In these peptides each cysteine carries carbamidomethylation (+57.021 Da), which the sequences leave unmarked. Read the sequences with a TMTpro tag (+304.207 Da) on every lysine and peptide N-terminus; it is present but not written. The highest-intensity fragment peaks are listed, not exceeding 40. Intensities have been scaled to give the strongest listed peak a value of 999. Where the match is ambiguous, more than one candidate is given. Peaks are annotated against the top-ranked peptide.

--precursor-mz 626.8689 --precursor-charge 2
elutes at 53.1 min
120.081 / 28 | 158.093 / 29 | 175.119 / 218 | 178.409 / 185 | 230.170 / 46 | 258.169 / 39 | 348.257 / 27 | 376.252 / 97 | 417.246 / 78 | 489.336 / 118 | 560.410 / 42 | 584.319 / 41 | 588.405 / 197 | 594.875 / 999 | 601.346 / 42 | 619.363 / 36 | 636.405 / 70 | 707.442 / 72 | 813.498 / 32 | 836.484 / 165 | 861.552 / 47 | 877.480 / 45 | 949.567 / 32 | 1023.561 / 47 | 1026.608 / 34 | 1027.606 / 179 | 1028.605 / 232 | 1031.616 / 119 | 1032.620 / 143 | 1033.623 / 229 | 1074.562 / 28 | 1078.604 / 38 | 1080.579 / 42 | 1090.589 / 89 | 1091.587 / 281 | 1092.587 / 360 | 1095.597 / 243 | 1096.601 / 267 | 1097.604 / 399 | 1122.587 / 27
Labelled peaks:
y1	175.119
y3	417.246
y7	877.480
b1	376.252
b2	489.336
b3	636.405
b4	707.442
b5	836.484
b6	949.567
b7	1078.604
y1-NH3	158.093
a1	348.257
imm(F)	120.081
Proposed peptide: ALFAEIER - high, 90%
Modified residues: only the fixed ones
Formula: C51[13C]7H94N12[15N]2O16
Calculated mass: 1251.7148 Da
Precursor error: +6.8 ppm
Backbone bonds with an ion: 7 of 7
Protein match: Microtubule-actin cross-linking factor 1, isoforms 1/2/3/4/5 (MACF1, Q9UPN3)
Residues: 1321-1328
Species: Homo sapiens
Order taken from the database: none

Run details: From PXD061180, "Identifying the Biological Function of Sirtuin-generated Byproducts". Sample: Homo sapiens. The sample: strain: HCT116; material: cell lysate; extract: soluble fraction after 48-58 °C heat gradient; multiplexed treatments: water control, O-acetyl-ADP-ribose, ADP-ribose, nicotinamide, NAD, AMP (1 mM each). Proteins were cut into peptides with trypsin. The peptide ions were fragmented by HCD; the mass spectrometer was Orbitrap Fusion Lumos.